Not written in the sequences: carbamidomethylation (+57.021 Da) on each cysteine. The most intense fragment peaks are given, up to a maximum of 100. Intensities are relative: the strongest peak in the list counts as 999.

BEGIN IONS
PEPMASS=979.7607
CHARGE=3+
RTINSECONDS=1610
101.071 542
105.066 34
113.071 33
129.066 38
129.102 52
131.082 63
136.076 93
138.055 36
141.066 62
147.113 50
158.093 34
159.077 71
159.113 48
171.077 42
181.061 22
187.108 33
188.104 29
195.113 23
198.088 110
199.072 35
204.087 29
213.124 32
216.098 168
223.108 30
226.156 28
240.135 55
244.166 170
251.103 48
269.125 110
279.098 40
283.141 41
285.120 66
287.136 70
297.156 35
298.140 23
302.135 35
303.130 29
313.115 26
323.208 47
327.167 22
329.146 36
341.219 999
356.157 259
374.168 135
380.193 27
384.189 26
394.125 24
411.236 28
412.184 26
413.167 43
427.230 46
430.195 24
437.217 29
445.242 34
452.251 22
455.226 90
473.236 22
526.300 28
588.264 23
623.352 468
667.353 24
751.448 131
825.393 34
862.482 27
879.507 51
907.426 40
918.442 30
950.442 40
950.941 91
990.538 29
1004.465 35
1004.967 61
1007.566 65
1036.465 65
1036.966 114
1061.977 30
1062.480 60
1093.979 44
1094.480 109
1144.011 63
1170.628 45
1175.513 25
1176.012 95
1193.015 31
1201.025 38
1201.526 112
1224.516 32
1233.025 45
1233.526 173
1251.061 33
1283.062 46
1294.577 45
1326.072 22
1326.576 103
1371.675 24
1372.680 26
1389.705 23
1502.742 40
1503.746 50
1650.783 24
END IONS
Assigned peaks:
* 147.11 = y(1) +K
* 244.17 = y(2) +P
* 341.22 = y(3) +P
* 526.30 = y(5) +GQ
* 623.35 = y(6) +P
* 751.45 = y(7) +K
* 879.51 = y(8) +Q
* 1007.57 = y(9) +Q
* 1170.63 = y(10) +Y
* 1502.74 = y(12) +NW(+31.99)
* 825.39 = y(13)++ +M(+15.99)
* 950.44 = y(15)++ +SY
* 1036.47 = y(17)++ +GD
* 1093.98 = y(18)++ +D
* 1175.51 = y(19)++ +Y
* 1233.03 = y(20)++ +D
* 1326.07 = y(22)++ +SV
* 159.08 = b(2) +AS
* 287.14 = b(3) +Q
* 374.17 = b(4) +S
* 473.24 = b(5) +V
* 588.26 = b(6) +D
* 129.10 = y(1)-H2O
* 226.16 = y(2)-H2O
* 323.21 = y(3)-H2O
* 452.25 = y(4)-NH3
* 862.48 = y(8)-NH3
* 990.54 = y(9)-NH3
* 1371.68 = y(11)-NH3
* 918.44 = y(15)-CH4SO++
* 1004.47 = y(17)-CH4SO++
* 1061.98 = y(18)-CH4SO++
* 1201.03 = y(20)-CH4SO++
* 1224.52 = y(20)-NH3++
* 141.07 = b(2)-H2O
* 269.13 = b(3)-H2O
* 356.16 = b(4)-H2O
* 455.23 = b(5)-H2O
* 131.08 = a(2)
* 445.24 = a(5)
* 159.11 = int(SV-CO)
* 187.11 = int(SV)
* 188.10 = int(SQ-CO)
* 195.11 = int(PP)
* 198.09 = int(SQ-H2O)
* 216.10 = int(SQ)
* 223.11 = int(SY-CO)
* 251.10 = int(SY)
* 279.10 = int(DY)
* 283.14 = int(PGQ)
* 285.12 = int(SQS-H2O)
* 302.14 = int(SVD)
* 303.13 = int(SQS)
* 380.19 = int(PGQP)
* 394.13 = int(DYD)
* 411.24 = int(QKPG)
* 430.20 = int(QSVD)
* 101.07 = imm. Q
* 136.08 = imm. Y
* 950.94 = y(15)++ M+1
* 1004.97 = y(17)-CH4SO++ M+1
* 1036.97 = y(17)++ M+1
* 1062.48 = y(18)-CH4SO++ M+1
* 1094.48 = y(18)++ M+1
* 1372.68 = y(11)-NH3 M+1
* 1503.75 = y(12) M+1
Best match: ASQSVDYDGDSYM(+15.99)NW(+31.99)YQQKPGQPPK
Match confidence: 90%
Runners-up: none found
Modified residues: oxidation on M13 and dioxidation on W15 | Chemical formula: C127H181N33O46S | Error: +1.5 ppm | Cleavages seen: 19 of 24 | Order taken from the database: A1-S2, G9-D10, S11-Y12, N14-W15, G21-Q22

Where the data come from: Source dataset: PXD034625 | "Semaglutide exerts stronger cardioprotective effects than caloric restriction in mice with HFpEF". organism=Mus musculus. Recorded for this sample: material: blood plasma. Digested with trypsin. Ions fragmented via HCD.